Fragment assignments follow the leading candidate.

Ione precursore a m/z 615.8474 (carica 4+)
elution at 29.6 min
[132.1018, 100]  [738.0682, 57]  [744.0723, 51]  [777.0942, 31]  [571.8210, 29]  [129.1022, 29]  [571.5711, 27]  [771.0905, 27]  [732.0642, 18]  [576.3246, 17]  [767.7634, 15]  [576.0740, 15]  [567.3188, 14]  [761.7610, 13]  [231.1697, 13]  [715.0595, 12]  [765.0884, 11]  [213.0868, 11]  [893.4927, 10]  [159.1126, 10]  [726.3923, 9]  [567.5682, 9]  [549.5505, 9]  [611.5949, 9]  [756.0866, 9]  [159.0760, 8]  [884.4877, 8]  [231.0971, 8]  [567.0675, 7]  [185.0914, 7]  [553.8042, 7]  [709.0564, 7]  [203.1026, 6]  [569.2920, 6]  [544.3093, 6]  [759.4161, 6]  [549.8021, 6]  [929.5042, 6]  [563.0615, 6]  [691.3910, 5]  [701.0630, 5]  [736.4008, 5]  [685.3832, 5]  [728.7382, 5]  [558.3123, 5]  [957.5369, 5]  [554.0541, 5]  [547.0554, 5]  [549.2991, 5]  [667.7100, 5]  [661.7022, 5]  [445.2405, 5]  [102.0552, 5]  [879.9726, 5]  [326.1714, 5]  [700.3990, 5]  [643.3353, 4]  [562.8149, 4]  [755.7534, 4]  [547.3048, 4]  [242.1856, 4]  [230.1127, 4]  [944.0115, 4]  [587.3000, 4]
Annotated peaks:
a1: 102.0552
y1: 132.1018
a2: 203.1026
b2-H2O: 213.0868
internal TGA: 230.1127
b2: 231.0971
y2: 231.1697
b3-H2O: 326.1714
y6: 547.3048
b5-H2O: 569.2920
b5: 587.3000
parent-NH3^4+: 611.5949
b11^2+: 643.3353
b19^3+: 691.3910
b20^3+: 715.0595
b21^3+: 744.0723
b22^3+: 777.0942
b16-H2O^2+: 884.4877
b16^2+: 893.4927
b17^2+: 957.5369
Sequence: ETLKDQQEGKKGKTTIKTGASVL
Probability correct: 90%
Alternative assignments: none found
PTMs: none | Molecular formula: C105H186N30O37 | Monoisotopic mass: 2459.3595 Da | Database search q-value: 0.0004 | Source protein: ATP-dependent RNA helicase DDX1 (DDX1, Q92499) | Residues: 66-88 | Taxon: Homo sapiens | Neutral mass: 2459.360 Da

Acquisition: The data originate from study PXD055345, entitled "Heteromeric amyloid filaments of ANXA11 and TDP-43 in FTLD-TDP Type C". The material is from Homo sapiens. Conditions of this sample: material: prefrontal cortex, sarkosyl-insoluble filament extract; clinical group: FTLD-TDP type C; extract: sarkosyl-insoluble, chymotrypsin digest; fraction: 3. The protease used was chymotrypsin. Measured on Q Exactive Plus (HCD).